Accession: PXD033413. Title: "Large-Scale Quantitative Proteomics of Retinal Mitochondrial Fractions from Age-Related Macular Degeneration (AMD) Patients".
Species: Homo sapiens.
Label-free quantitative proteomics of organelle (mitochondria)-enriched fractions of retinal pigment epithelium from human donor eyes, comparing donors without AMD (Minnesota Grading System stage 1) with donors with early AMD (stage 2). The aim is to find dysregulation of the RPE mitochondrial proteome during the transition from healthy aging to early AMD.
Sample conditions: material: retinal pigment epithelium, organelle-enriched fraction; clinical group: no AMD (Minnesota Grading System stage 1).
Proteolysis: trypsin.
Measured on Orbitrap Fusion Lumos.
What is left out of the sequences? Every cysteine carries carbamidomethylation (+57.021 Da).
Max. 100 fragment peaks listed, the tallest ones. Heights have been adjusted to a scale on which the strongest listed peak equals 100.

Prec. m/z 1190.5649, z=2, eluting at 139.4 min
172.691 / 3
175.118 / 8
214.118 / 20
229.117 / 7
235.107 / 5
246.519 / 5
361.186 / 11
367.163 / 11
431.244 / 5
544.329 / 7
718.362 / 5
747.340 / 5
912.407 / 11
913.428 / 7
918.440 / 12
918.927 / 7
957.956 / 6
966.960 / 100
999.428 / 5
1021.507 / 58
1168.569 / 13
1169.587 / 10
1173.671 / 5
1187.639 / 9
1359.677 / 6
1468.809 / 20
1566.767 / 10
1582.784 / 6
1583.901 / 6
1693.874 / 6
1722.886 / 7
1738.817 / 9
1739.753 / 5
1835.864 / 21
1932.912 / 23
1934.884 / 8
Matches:
- VNFSPPGDTN[Ammonia-loss]SLFPGTWYLER (35%)
Precursor neutral mass: 2379.115 Da
Annotated peaks:
mz,ion
175.118,y1
214.118,b2
235.107,int FS
361.186,b3
367.163,int PPGD
918.440,y16++
957.956,y17-H2O++
966.960,y17++
1021.507,y8
1168.569,y9
1566.767,y13
1738.817,y15
1835.864,y16
1932.912,y17